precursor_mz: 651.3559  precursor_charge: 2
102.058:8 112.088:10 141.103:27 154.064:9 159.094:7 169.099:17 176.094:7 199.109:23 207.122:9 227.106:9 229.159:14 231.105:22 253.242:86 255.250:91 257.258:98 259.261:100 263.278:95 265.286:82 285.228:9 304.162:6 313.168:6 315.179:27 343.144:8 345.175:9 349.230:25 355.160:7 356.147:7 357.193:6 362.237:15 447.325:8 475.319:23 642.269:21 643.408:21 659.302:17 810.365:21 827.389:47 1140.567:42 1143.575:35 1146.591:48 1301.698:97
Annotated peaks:
304.162	y2
659.302	y5
827.389	y7
362.237	b1
475.319	b2
643.408	b4
642.269	y5-NH3
810.365	y7-NH3
447.325	a2
1301.698	precursor
112.088	immonium R-NH3
First choice: [+304.2071]-GIPAPEEER [good, 90%]
Formula: C50[13C]7H93N13[15N]2O19 | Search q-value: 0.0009 | Source protein: Activator of 90 kDa heat shock protein ATPase homolog 1 (Ahsa1, G3H638) | Location: 306-314 | Organism: Cricetulus griseus | Precursor neutral mass: 1300.697 Da | Order not shown by the fragments: P3-A4, P5-E7, E8-R9

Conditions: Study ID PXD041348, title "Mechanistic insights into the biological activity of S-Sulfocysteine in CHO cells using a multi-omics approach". Species sampled: Cricetulus griseus. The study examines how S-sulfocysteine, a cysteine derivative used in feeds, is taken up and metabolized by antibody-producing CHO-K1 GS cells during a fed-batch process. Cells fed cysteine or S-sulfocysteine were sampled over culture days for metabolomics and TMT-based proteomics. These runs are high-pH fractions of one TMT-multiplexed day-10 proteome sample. Sample details: run type: fraction series; strain: CHO-K1 GS; material: cells; extract: tryptic peptides, high pH reversed-phase fraction; fraction: fraction 1. The proteins underwent trypsin digestion. Acquisition instrument: timsTOF Pro.